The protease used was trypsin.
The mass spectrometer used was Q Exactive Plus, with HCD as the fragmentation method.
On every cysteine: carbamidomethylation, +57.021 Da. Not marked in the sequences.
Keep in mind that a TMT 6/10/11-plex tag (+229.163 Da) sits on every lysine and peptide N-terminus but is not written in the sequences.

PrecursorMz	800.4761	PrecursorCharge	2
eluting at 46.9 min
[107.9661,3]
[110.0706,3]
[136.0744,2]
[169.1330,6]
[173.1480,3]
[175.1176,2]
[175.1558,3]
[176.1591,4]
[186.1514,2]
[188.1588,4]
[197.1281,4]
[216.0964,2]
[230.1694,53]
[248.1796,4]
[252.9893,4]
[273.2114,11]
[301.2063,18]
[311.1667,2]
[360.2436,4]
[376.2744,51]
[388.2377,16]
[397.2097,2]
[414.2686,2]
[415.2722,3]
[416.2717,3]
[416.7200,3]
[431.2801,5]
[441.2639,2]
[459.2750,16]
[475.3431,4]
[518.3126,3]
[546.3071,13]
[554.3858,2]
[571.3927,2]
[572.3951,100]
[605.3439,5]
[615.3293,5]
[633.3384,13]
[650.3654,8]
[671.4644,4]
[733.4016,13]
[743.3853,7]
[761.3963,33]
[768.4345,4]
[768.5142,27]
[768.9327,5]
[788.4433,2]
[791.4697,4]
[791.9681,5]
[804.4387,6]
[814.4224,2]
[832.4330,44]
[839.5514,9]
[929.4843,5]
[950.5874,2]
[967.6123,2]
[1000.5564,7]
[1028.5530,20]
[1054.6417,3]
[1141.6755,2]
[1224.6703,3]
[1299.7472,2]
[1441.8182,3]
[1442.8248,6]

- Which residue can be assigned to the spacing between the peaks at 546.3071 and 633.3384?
  They sit 87.0313 apart, and that matches serine (S) (residue mass 87.0320).

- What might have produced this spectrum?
  ASASSQAPVPVK, 99%

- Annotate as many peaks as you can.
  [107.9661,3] unknown
[110.0706,3] unknown
[136.0744,2] unknown
[169.1330,6] int PV-28
[173.1480,3] unknown
[175.1176,2] unknown
[175.1558,3] unknown
[176.1591,4] unknown
[186.1514,2] unknown
[188.1588,4] unknown
[197.1281,4] int PV
[216.0964,2] int SQ
[230.1694,53] whole tag
[248.1796,4] unknown
[252.9893,4] unknown
[273.2114,11] a1
[301.2063,18] b1
[311.1667,2] unknown
[360.2436,4] a2
[376.2744,51] y1
[388.2377,16] b2
[397.2097,2] unknown
[414.2686,2] unknown
[415.2722,3] unknown
[416.2717,3] unknown
[416.7200,3] unknown
[431.2801,5] a3
[441.2639,2] b3-18
[459.2750,16] b3
[475.3431,4] y2
[518.3126,3] a4
[546.3071,13] b4
[554.3858,2] y3-18
[571.3927,2] unknown
[572.3951,100] y3
[605.3439,5] a5
[615.3293,5] b5-18
[633.3384,13] b5
[650.3654,8] unknown
[671.4644,4] y4
[733.4016,13] a6
[743.3853,7] b6-18
[761.3963,33] b6
[768.4345,4] unknown
[768.5142,27] y5
[768.9327,5] unknown
[788.4433,2] unknown
[791.4697,4] prec-18^2+
[791.9681,5] prec-17^2+
[804.4387,6] a7
[814.4224,2] b7-18
[832.4330,44] b7
[839.5514,9] y6
[929.4843,5] b8
[950.5874,2] y7-17
[967.6123,2] y7
[1000.5564,7] a9
[1028.5530,20] b9
[1054.6417,3] y8
[1141.6755,2] y9
[1224.6703,3] b11
[1299.7472,2] y11
[1441.8182,3] unknown
[1442.8248,6] unknown

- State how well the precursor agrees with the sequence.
  The theoretical m/z is 800.4772, which gives an error of -1.3 ppm.

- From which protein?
  Phosphatidylinositol 3,4,5-trisphosphate 5-phosphatase 1 (Inpp5d, Q9ES52), residues 1113 to 1124.